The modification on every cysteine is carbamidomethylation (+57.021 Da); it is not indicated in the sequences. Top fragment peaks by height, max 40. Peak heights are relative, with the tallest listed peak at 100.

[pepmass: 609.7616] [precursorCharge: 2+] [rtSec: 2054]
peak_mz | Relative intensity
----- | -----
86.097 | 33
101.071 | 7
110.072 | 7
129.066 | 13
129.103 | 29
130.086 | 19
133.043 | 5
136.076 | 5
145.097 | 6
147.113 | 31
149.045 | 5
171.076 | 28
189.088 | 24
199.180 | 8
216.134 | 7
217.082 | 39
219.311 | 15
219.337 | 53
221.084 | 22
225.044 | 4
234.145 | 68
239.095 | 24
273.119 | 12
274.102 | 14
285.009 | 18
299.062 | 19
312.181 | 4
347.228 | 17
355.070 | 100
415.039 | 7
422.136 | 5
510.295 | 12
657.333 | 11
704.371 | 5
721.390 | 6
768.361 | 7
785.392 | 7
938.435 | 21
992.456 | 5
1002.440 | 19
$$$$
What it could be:
* TDGCQM(+15.99)YLSK [0.99]
Calculated monoisotopic mass: 1217.5057 Da; Precursor mass error: +2.4 ppm; Explained intensity: 51%; Bonds covered: 8 of 9; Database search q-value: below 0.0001; Protein: Adenylyl cyclase-associated protein (capt, Q9VPX6); Location: 721-730; Precursor neutral mass: 1217.509 Da
Interpreted peaks: immonium L/I 86.097; immonium Q 101.071; y1-H2O 129.103; y1-NH3 130.086; immonium C(cam) 133.043; immonium Y 136.076; y1 147.113; a2 189.088; y2-H2O 216.134; b2 217.082; y2 234.145; b3 274.102; y3 347.228; y4 510.295; y5 657.333; y6-CH4SO 721.390; y6-NH3 768.361; y6 785.392; y8-CH4SO 938.435; y8 1002.440

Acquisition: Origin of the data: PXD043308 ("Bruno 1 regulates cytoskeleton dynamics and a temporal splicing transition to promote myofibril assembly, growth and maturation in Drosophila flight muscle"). The sample was sourced from Drosophila melanogaster. Recorded for this sample: material: flight muscle. Proteins were cut into peptides with trypsin. Instrument and fragmentation method: Q Exactive HF, HCD.